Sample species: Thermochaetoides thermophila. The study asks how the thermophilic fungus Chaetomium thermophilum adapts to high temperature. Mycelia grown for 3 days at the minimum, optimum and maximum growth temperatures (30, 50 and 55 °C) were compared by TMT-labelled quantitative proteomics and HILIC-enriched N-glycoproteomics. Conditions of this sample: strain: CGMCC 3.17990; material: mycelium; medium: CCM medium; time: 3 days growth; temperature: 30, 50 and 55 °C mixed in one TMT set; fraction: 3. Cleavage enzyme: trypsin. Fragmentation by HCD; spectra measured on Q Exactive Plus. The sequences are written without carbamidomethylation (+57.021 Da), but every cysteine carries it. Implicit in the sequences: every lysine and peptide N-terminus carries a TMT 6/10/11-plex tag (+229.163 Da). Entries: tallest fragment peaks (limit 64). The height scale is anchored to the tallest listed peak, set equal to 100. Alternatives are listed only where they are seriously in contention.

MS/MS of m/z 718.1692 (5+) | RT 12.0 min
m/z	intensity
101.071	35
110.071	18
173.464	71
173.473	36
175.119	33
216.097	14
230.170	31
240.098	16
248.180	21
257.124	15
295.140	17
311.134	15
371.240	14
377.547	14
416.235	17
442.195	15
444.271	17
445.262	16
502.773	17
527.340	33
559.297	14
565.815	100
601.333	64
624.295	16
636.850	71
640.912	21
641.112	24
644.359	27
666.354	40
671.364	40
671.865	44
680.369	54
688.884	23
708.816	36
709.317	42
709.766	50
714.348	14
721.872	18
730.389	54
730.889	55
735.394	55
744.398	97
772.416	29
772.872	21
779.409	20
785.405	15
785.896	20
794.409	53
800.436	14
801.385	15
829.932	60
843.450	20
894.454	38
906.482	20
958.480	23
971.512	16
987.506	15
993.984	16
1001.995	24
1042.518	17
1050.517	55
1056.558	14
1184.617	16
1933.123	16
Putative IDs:
1. ADKNQDAASQPSQEAQQAQQPQHDRPVR (confidence 0.99)
Modified residues: only the fixed ones
Molecular formula: C142[13C]8H242N48[15N]2O52
Monoisotopic mass: 3585.8038 Da
Explained intensity: 58%
Cleavages seen: 17 of 27
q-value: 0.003
Organism: Chaetomium thermophilum
Peptide ends: one end was not made by the enzyme
Residues the ladder does not order: A1-D2, K3-N4, Q5-D6, A18-Q20, P21-D24, P26-V27
Peak annotations: 565.815 b6 2+ | 744.398 b10 2+ | 636.850 b8 2+ | 601.333 b7 2+ | 829.932 y14 2+ | 1050.517 y18 2+ | 735.394 b10-H2O 2+ | 680.369 b9 2+ | 794.409 y13 2+ | 671.865 b9-H2O 2+ isotope | 671.364 b9-H2O 2+ | 666.354 y11 2+ | 894.454 y15 2+ | 101.071 imm(Q) | 175.119 y1 | 527.340 y4 | 230.170 intact tag | 1001.995 y17 2+ | 958.480 y16 2+ | 785.896 y13-NH3 2+ | 721.872 y12-NH3 2+ | 110.071 imm(H) | 444.271 b4 2+ | 502.773 y8 2+ | 416.235 b2 | 257.124 QQ internal | 785.405 y13-H2O 2+ | 442.195 PSQE internal | 987.506 y8-NH3 | 371.240 y3 | 216.097 SQ internal